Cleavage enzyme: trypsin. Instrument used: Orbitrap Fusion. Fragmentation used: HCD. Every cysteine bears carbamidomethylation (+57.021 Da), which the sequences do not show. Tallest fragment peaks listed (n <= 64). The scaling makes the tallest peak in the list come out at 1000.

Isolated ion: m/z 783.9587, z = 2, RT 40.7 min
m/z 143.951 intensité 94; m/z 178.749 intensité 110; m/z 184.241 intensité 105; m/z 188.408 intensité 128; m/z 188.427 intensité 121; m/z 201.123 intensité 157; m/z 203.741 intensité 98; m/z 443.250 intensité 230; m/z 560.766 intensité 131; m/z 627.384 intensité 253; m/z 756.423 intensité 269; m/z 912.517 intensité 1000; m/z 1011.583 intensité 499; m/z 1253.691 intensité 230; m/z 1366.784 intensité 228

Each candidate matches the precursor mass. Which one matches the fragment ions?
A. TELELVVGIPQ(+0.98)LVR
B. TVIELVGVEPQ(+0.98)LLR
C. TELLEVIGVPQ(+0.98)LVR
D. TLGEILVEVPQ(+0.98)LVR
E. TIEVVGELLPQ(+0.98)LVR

TVIELVGVEPQ(+0.98)LLR, labeled B.

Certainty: strong, 95%
Ions assigned:
627.384 y5
756.423 y6
912.517 y8
1011.583 y9
1253.691 y11
1366.784 y12
201.123 b2
443.250 b4